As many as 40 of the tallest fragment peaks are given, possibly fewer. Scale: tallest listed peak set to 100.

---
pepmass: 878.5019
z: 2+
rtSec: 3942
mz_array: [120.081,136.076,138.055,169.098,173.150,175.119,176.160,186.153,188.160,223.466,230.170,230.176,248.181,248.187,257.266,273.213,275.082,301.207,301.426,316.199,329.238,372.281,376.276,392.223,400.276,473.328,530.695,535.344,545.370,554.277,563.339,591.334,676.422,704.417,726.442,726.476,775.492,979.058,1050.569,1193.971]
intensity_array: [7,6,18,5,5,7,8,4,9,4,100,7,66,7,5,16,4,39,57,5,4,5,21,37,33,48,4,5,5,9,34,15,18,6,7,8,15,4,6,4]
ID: (+229.16)-AVYLVC(+57.02)NYAPK(+229.16), 99%
Elemental formula: C76[13C]8H132N16[15N]2O20S
Calculated monoisotopic mass: 1754.9795 Da
Backbone bonds with an ion: 7 of 10
Protein's organism: Mus musculus
Residues the ladder does not order: C6-A9
Peak annotations: 136.08 (imm Y); 230.17 (tag ion); 273.21 (a1); 301.21 (b1); 372.28 (a2); 376.28 (y1); 400.28 (b2); 473.33 (y2); 535.34 (a3); 563.34 (b3); 676.42 (b4); 775.49 (b5)

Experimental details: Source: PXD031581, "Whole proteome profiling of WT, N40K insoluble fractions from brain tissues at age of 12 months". This one is from Mus musculus. The sample: run type: fraction series; material: hippocampus; time: 12 months of age; extract: RIPA-insoluble fraction (8 M urea, 2% SDS); tmt mix: wild type and N40K transgenic; fraction: 32. The proteins underwent trypsin digestion. MS instrument: Q Exactive HF | fragmentation: HCD.